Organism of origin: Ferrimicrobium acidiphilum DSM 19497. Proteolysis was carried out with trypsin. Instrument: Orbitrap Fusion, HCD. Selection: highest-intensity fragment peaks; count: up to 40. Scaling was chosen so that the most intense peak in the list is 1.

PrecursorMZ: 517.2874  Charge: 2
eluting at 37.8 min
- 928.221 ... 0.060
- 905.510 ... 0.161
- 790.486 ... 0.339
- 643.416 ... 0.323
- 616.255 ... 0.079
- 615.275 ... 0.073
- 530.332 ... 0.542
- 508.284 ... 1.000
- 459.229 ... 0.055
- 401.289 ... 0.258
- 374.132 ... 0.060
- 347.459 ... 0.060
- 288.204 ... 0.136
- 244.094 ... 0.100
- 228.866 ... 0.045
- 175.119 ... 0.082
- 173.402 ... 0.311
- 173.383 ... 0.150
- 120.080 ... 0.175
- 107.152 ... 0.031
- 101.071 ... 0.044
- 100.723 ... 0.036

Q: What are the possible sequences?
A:
1) QDFLQ(deam)ILR [confident]

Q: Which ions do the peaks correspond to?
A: a1+ at 101.071, imm F at 120.080, y1+ at 175.119, b2+ at 244.094, y2+ at 288.204, b3-NH3+ at 374.132, y3+ at 401.289, prec-H2O++ at 508.284, y4+ at 530.332, b5-H2O+ at 615.275, y5+ at 643.416, y6+ at 790.486, y7+ at 905.510

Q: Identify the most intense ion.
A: m/z 508.284 is labelled prec-H2O++, which refers to the whole peptide after loss of water.